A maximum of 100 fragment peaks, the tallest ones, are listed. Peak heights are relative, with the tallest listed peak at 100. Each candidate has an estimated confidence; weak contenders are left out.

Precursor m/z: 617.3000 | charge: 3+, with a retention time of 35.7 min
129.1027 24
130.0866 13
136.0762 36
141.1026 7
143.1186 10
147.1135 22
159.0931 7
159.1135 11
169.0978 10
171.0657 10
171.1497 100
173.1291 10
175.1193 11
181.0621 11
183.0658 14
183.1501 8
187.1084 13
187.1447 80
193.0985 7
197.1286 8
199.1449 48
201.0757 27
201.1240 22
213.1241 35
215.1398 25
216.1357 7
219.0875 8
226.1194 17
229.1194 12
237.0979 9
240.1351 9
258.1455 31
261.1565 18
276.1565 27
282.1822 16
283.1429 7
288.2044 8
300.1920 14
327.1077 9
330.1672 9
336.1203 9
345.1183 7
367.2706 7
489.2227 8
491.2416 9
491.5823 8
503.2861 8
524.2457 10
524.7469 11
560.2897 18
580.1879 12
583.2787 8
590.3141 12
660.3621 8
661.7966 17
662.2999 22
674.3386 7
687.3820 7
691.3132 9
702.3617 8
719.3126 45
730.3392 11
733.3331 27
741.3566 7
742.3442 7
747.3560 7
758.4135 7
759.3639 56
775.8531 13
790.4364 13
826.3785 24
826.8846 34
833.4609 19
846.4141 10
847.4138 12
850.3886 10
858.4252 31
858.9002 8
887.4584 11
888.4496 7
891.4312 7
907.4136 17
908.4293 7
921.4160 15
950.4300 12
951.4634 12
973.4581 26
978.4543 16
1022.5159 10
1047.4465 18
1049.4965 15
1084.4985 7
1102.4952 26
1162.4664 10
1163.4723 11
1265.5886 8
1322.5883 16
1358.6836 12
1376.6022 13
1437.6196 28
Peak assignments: y1 +K (147.1135), y2 +E (276.1565), y6 (759.3639), y7 +V (858.4252), y8 +D (973.4581), y9 +E (1102.4952), y11 +GY (1322.5883), y11 2+ (661.7966), y12 +D (1437.6196), y12 2+ (719.3126), y13 2+ +I (775.8531), y14 2+ +T (826.3785), b2 +VV (199.1449), b3 +T (300.1920), y1-H2O (129.1027), y1-NH3 (130.0866), y2-H2O (258.1455), y6-H2O (741.3566), y6-NH3 (742.3442), y9-H2O (1084.4985), b3-H2O (282.1822), a2 (171.1497), internal TID (330.1672), internal DGY (336.1203), Imm-Y (136.0762), y11 2+ iso1 (662.2999), y14 2+ iso1 (826.8846)
Possible peptides: {"VVTIDGYEDVPRDDEK": 0.99}
Molecular formula: C79H124N20O31; Error: +2.2 ppm; Share of listed intensity explained: 44%; Cleavages seen: 10 of 15; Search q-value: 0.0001

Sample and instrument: Sample details: organism: Arabidopsis thaliana; strain: Columbia; material: submerged culture medium; genotype: wild type; medium: B5 liquid medium with 1% sucrose; extract: Lys-C/trypsin digest. The proteins were cleaved with trypsin. Instrument: Q Exactive (fragmentation by HCD).